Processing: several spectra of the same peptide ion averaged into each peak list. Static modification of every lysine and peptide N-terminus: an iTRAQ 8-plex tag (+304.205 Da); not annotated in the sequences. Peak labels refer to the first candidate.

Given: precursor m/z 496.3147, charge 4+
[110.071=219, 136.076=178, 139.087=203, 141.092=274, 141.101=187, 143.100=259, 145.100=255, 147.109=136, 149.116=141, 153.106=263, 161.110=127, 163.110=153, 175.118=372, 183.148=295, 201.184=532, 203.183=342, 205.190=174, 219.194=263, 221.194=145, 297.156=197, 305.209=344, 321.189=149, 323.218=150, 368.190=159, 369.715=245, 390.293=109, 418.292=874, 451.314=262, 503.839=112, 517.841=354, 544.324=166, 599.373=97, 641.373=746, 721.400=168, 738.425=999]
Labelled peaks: {"y1": 175.118, "internal PAQ": 297.156, "whole tag": 305.209, "y6²⁺": 321.189, "internal PAQA": 368.190, "y7²⁺": 369.715, "a1": 390.293, "b1": 418.292, "b4²⁺": 517.841, "y5": 544.324, "y6": 641.373, "y7-NH3": 721.400, "y7": 738.425}
Proposed sequence: LPSKPLPPAQAVR
Confidence: 99%
Elemental formula: C77[13C]14H156N24[15N]2O22; Theoretical neutral mass: 1981.2298 Da; Explained intensity: 51%

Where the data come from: Species of origin: Arabidopsis thaliana. Fragmentation | HCD.